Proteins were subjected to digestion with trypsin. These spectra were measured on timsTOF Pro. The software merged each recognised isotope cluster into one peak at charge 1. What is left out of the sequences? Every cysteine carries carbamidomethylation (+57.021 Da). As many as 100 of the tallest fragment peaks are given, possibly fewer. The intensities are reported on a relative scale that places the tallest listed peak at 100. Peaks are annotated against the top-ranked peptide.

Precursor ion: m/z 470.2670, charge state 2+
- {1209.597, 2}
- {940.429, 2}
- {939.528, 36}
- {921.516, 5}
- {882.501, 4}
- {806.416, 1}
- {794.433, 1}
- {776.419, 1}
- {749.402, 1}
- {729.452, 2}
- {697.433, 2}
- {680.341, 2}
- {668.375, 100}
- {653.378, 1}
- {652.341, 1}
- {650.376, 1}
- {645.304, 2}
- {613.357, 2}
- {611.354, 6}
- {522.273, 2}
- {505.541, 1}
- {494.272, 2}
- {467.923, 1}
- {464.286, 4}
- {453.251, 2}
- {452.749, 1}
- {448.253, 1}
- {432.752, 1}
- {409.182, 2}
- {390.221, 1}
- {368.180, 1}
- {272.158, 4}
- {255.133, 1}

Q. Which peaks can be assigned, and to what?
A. b2-NH3 255.133; b2 272.158; y4 464.286; y5 611.354; a6 652.341; y6 668.375; b6 680.341; y7 882.501; prec 939.528

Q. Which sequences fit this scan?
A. GK[hydroxyisobutyryl]GFGFIK
Confidence: 90%
Not ruled out: none in contention

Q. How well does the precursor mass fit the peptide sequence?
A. m/z calculated: 470.2686. Resulting error: -3.3 ppm.

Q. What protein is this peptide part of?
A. Splicing factor, proline- and glutamine-rich (Sfpq, Q8VIJ6), residues 323 to 330.